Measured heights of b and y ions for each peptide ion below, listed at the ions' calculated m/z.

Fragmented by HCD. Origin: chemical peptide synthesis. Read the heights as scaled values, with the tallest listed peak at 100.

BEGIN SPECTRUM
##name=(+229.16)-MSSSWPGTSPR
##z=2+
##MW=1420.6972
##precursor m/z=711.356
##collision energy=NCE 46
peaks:
- 175.119   100.0 y1+
- 272.172   24.0 y2+
- 359.204   6.0 y3+
- 361.211   46.0 b1+
- 448.243   18.0 b2+
- 460.251   2.0 y4+
- 517.273   9.0 y5+
- 535.275   29.0 b3+
- 614.326   18.0 y6+
- 622.307   48.0 b4+
- 800.405   3.0 y7+
- 808.386   12.0 b5+
- 887.437   3.0 y8+
- 974.469   4.0 y9+
- 1061.501   5.0 y10+
- 1247.593   3.0 b10+
END SPECTRUM

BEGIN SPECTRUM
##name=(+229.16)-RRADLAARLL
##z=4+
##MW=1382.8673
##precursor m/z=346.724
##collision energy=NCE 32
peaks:
- 132.102   3.0 y1+
- 181.462   5.0 b2+++
- 205.141   1.0 b3+++
- 243.484   100.0 b4+++
- 245.186   2.0 y2+
- 271.690   3.0 b2++
- 272.184   1.0 y5++
- 281.178   2.0 b5+++
- 304.857   3.0 b6+++
- 307.208   2.0 b3++
- 328.536   2.0 b7+++
- 328.726   2.0 y6++
- 364.722   13.0 b4++
- 380.570   2.0 b8+++
- 401.287   4.0 y3+
- 421.264   2.0 b5++
- 456.782   5.0 b6++
- 472.324   17.0 y4+
- 492.301   3.0 b7++
- 543.361   17.0 y5+
- 656.445   15.0 y6+
END SPECTRUM

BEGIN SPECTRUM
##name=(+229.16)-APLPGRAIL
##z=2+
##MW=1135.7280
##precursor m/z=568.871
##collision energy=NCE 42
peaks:
- 132.102   11.0 y1+
- 245.186   9.0 y2+
- 301.207   100.0 b1+
- 313.703   4.0 y6++
- 398.260   17.0 b2+
- 411.263   43.0 b6++
- 446.782   11.0 b7++
- 472.324   3.0 y4+
- 503.324   7.0 b8++
- 511.344   99.0 b3+
- 626.398   49.0 y6+
- 665.418   12.0 b5+
- 739.482   5.0 y7+
- 836.535   93.0 y8+
END SPECTRUM